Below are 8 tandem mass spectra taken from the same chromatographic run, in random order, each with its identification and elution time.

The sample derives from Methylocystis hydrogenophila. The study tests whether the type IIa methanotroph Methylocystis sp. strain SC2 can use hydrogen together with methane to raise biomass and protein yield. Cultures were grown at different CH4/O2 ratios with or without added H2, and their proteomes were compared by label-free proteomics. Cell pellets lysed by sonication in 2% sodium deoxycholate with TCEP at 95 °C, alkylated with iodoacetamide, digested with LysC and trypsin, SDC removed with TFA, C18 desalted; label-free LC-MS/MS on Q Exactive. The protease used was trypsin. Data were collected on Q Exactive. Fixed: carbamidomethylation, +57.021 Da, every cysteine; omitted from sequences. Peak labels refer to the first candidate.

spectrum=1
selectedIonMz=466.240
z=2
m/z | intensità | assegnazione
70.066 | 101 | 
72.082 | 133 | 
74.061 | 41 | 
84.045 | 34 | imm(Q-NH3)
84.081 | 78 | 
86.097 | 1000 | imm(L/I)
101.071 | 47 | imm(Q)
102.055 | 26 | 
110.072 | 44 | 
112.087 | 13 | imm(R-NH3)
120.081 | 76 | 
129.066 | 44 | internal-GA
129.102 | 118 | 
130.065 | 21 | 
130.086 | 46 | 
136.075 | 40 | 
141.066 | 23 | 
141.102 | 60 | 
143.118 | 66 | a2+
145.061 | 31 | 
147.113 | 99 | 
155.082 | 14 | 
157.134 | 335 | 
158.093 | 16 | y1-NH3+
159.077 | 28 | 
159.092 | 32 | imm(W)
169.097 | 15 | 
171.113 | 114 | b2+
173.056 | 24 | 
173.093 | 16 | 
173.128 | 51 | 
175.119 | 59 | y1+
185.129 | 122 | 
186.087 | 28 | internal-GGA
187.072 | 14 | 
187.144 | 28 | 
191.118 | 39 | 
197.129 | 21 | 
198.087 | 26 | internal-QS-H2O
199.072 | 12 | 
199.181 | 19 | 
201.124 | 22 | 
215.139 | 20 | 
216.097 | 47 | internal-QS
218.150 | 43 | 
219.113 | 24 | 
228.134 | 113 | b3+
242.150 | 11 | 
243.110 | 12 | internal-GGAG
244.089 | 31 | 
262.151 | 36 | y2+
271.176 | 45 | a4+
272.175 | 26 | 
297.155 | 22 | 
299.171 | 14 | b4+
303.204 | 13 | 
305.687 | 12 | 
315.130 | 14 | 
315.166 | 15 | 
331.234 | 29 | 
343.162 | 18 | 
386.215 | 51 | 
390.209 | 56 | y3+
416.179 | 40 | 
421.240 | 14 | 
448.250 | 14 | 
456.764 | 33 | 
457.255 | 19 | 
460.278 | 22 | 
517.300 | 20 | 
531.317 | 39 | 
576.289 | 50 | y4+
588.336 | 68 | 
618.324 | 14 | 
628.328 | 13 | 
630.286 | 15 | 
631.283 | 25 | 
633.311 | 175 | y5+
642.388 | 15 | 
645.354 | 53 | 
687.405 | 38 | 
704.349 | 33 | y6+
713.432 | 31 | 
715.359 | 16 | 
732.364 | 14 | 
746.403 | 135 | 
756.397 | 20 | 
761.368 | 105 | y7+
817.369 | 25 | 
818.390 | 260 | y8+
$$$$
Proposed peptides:
1) LGGAGWQSR	0.99
Probably co-isolated: ALTNAEIAK, 2+, precursor 465.77. Ions: 147.113 y1+ | 185.129 b2+ | 218.150 y2+ | 331.234 y3+ | 460.278 y4+ | 531.317 y5+ | 645.354 y6+ | 746.403 y7+
Elution time: 29.2 minutes

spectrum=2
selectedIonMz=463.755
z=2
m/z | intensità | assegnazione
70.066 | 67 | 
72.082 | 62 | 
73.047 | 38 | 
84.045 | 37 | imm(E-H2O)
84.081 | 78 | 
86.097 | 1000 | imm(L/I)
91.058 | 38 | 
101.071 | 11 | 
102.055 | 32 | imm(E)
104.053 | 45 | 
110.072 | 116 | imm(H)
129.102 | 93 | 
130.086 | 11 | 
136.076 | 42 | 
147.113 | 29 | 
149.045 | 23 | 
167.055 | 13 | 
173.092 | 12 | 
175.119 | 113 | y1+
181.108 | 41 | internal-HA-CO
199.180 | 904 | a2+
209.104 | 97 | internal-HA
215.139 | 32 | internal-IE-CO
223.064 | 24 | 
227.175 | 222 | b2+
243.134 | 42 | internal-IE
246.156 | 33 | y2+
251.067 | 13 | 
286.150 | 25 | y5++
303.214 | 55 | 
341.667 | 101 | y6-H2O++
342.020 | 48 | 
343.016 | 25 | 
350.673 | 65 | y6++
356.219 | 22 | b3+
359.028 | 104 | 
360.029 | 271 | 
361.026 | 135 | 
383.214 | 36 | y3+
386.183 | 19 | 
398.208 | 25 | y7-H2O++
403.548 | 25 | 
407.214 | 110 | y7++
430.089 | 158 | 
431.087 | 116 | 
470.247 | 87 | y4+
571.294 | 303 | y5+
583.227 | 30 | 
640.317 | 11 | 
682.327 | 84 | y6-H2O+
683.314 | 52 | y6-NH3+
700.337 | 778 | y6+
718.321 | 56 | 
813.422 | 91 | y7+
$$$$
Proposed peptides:
1) LIETSHAR	0.99
Elution time: 12.0 minutes

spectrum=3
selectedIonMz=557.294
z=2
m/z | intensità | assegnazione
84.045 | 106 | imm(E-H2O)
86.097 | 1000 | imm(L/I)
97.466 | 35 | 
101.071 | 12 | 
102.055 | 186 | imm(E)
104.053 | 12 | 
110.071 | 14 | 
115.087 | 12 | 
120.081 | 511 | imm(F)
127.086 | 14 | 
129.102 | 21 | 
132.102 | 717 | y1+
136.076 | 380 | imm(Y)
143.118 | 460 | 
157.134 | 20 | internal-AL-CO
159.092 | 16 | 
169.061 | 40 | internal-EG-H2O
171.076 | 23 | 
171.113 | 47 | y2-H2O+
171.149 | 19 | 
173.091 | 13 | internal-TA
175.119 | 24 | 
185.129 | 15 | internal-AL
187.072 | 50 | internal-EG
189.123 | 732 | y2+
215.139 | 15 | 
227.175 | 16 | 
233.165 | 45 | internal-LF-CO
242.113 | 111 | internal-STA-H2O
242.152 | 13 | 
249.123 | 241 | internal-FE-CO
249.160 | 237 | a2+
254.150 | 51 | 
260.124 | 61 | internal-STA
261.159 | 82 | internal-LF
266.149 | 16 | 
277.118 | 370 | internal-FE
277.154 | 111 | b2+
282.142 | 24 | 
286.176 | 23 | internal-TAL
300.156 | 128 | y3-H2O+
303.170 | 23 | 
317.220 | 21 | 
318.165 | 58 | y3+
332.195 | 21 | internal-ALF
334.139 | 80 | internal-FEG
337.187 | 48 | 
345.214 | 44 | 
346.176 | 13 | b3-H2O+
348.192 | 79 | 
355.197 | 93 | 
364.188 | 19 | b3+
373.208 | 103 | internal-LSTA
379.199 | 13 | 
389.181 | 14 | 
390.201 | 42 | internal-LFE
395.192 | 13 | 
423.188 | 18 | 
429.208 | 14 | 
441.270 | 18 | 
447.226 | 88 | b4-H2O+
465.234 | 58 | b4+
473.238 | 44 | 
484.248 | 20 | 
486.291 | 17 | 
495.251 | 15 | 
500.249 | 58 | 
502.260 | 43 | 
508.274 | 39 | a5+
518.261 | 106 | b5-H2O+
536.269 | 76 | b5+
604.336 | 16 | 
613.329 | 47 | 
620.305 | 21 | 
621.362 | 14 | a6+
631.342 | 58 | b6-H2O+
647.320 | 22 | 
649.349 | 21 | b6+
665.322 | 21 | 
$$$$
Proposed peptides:
1) YLSTALFEGL	0.99
Elution time: 109.1 minutes

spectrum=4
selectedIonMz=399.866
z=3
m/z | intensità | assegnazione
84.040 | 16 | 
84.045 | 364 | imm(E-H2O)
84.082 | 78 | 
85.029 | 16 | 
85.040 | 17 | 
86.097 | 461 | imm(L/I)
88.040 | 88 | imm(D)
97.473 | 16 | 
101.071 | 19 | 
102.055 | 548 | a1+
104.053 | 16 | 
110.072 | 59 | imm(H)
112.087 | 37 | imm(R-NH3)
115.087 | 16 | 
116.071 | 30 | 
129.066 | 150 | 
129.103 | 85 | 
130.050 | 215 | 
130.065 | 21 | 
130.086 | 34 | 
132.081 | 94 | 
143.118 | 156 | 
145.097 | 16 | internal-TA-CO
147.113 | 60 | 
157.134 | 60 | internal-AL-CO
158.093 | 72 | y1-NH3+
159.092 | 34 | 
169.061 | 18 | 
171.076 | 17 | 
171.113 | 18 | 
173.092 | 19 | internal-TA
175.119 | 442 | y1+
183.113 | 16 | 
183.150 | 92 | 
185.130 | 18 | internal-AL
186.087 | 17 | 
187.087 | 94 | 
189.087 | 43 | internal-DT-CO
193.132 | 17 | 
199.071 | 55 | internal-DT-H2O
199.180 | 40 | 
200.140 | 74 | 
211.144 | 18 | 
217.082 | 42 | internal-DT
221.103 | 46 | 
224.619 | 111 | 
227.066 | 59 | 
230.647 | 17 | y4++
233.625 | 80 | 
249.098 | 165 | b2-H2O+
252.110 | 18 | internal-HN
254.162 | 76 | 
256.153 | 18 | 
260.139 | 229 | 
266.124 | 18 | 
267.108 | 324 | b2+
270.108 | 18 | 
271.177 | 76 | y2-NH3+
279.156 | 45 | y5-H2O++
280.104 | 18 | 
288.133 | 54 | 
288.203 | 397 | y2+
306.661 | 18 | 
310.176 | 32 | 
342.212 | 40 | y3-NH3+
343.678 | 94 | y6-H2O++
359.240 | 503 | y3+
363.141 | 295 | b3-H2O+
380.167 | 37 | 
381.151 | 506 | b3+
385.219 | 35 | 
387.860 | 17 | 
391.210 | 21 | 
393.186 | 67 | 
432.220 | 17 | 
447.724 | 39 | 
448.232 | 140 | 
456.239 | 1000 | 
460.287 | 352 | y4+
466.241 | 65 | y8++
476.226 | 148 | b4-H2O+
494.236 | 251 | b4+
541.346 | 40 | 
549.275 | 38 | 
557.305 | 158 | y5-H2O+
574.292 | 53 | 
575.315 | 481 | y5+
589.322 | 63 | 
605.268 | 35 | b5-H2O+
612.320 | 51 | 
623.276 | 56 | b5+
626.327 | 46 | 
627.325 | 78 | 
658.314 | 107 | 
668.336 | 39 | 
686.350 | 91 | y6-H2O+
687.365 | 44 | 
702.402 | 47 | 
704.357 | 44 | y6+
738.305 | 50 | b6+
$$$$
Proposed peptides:
1) EHNIEDTALR	0.99
Elution time: 27.8 minutes

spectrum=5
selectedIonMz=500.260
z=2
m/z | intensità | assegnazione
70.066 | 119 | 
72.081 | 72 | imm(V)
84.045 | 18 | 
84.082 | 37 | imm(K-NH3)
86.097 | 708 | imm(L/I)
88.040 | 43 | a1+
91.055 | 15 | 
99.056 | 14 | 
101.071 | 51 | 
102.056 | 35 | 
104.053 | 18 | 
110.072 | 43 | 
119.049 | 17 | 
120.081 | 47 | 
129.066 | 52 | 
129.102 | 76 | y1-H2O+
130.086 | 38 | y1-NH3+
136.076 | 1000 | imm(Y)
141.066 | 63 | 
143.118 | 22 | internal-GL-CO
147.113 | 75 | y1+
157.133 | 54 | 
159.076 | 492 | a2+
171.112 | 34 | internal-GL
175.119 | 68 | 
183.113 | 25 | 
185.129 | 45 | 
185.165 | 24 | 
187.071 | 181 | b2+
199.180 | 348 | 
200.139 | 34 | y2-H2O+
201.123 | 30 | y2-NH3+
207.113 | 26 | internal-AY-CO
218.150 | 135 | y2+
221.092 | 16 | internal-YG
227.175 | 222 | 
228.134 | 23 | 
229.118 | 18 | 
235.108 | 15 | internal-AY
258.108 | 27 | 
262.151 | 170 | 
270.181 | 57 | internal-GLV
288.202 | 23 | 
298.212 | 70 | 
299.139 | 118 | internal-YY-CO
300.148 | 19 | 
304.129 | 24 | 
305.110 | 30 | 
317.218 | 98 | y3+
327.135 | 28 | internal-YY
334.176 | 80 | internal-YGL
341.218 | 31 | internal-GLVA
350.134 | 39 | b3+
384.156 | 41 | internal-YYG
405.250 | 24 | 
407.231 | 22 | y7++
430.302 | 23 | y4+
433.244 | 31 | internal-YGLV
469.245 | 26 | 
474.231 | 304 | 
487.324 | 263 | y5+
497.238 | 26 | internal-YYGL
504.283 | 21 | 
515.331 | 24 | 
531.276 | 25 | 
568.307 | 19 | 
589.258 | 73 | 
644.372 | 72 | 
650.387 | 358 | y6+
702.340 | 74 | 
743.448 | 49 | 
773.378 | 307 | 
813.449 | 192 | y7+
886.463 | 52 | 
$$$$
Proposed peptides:
1) DAYYGLVAK	0.99
Probably co-isolated: ILALDPDSR, 2+, precursor 500.28. Ions: 175.119 y1+ | 227.175 b2+ | 262.151 y2+ | 298.212 b3+ | 474.231 y4+ | 589.258 y5+ | 702.340 y6+ | 773.378 y7+ | 886.463 y8+
Elution time: 51.5 minutes

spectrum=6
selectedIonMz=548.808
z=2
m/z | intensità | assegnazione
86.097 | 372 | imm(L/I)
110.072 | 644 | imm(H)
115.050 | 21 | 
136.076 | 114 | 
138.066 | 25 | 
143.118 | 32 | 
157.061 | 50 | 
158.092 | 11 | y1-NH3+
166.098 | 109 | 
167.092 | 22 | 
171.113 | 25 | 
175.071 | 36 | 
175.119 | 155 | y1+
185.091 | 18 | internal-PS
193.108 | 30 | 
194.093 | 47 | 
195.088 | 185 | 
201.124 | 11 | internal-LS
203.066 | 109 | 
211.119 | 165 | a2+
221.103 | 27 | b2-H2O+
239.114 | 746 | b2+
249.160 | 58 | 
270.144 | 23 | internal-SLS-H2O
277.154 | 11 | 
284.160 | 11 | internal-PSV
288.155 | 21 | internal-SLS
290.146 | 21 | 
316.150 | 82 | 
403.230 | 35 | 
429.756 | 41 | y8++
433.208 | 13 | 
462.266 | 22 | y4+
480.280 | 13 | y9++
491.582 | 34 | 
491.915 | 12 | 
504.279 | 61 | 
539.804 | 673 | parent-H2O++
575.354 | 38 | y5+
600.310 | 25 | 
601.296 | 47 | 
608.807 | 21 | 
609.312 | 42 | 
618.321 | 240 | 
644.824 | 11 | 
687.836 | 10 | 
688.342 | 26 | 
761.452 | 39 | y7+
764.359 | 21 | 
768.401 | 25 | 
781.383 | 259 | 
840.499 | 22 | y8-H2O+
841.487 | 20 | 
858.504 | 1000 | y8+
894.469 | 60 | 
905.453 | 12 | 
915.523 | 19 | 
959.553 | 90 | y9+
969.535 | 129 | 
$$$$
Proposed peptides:
1) HTPSVLSLSR	0.99
Elution time: 42.6 minutes

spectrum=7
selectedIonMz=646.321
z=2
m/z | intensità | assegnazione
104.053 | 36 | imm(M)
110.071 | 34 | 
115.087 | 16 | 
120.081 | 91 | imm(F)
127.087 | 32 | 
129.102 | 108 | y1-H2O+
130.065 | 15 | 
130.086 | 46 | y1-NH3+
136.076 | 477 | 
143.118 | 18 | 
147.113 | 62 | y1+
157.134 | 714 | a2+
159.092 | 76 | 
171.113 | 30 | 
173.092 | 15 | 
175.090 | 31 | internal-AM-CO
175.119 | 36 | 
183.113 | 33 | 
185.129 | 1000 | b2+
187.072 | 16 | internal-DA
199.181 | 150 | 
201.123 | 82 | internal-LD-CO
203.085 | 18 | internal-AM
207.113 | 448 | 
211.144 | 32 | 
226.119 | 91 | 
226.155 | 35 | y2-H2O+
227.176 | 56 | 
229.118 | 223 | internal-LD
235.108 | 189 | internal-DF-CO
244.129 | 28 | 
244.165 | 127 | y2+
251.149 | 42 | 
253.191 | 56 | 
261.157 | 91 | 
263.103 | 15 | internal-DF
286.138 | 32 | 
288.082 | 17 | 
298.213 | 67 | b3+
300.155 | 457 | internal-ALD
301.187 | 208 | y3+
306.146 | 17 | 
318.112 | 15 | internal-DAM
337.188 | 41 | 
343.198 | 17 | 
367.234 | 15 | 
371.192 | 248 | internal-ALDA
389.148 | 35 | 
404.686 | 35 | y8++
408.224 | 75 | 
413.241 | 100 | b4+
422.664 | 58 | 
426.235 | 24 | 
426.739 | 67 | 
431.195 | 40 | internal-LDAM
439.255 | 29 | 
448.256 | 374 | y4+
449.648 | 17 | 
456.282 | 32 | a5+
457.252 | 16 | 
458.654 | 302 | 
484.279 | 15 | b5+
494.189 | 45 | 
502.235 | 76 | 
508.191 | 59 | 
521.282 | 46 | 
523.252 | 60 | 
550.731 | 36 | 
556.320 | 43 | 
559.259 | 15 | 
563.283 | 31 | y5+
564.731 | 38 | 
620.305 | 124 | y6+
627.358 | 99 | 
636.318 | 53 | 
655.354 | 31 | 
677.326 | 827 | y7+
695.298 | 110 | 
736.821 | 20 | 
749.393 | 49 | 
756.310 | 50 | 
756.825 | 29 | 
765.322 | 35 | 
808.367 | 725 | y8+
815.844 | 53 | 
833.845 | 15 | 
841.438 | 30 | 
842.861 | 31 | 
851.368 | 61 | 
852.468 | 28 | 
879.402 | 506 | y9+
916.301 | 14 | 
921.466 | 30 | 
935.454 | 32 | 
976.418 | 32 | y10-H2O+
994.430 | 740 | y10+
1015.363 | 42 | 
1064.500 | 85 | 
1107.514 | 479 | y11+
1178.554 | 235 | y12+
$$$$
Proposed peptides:
1) IALDAMGGDFGPK	0.99
Elution time: 71.1 minutes

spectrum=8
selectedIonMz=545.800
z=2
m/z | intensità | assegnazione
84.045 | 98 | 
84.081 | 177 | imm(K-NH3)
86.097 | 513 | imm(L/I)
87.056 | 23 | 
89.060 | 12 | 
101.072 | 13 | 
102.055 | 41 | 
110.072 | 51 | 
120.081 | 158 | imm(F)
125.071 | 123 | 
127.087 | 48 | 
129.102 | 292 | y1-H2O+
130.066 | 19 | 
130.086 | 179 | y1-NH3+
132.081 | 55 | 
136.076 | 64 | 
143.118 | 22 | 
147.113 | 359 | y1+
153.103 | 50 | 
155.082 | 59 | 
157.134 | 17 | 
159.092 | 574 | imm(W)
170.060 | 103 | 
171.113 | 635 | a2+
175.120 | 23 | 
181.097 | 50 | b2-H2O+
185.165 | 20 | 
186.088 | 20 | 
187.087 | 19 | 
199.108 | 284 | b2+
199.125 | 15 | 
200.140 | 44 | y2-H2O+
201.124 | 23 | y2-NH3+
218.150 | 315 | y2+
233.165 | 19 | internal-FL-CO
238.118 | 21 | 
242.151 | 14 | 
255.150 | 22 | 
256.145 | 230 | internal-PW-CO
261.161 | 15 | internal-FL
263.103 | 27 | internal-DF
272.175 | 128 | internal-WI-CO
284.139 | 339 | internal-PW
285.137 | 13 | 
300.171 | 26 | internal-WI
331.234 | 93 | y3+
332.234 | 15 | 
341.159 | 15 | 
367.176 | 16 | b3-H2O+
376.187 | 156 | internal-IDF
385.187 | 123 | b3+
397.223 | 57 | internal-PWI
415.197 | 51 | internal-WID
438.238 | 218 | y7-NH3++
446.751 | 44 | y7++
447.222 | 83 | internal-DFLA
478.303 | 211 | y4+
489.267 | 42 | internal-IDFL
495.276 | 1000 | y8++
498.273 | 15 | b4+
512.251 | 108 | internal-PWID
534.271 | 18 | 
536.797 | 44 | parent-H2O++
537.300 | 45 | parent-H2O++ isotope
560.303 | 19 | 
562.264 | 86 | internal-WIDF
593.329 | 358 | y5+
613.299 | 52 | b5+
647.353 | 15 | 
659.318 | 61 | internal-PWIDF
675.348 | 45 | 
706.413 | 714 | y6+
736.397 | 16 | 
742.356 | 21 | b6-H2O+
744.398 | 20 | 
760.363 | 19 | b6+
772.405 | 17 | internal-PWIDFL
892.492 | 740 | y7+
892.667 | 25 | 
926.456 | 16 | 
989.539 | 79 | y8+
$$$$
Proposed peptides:
1) TPWIDFLAK	0.99
Elution time: 94.7 minutes